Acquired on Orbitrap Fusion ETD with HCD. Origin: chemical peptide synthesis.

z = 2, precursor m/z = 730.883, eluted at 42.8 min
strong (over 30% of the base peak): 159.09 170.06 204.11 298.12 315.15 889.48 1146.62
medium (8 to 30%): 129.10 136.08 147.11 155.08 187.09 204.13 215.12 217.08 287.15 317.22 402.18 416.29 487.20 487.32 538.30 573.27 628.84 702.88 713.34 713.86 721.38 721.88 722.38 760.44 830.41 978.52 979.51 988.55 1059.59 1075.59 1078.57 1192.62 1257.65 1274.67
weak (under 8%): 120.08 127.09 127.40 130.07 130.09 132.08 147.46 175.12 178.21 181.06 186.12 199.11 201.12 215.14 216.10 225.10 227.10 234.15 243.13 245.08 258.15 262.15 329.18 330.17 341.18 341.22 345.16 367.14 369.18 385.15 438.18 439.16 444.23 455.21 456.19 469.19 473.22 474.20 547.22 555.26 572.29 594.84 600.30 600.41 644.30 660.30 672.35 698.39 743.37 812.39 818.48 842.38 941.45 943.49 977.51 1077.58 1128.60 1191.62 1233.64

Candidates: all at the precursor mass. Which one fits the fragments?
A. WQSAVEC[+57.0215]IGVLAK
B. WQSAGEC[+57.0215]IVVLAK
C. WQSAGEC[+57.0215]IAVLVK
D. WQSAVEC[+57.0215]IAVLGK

D, sequence WQSAVEC[+57.0215]IAVLGK.

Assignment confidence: 0.99
Explained peaks: 1146.62 (y11+); 159.09 (imm W); 298.12 (b2-NH3+); 315.15 (b2+); 889.48 (y8+); 317.22 (y3+); 204.13 (y2+); 988.55 (y9+); 1059.59 (y10+); 722.38 (precursor-NH3++); 628.84 (y12-H2O++); 760.44 (y7+); 487.32 (y5+); 416.29 (y4+); 129.10 (y1-H2O+); 147.11 (y1+); 402.18 (b3+); 721.88 (precursor-H2O++); 287.15 (a2+); 1274.67 (y12+); 385.15 (b3-NH3+); 456.19 (b4-NH3+); 455.21 (b4-H2O+); 572.29 (b5+); 555.26 (b5-NH3+); 600.41 (y6+); 341.22 (int. AVLG); 186.12 (y2-H2O+); 216.10 (int. QS); 130.09 (y1-NH3+); 258.15 (int. SAV); 444.23 (int. C[+57.0215]IAV); 345.16 (int. C[+57.0215]IA); 1128.60 (y11-H2O+); 474.20 (int. EC[+57.0215]IA); 473.22 (b4+)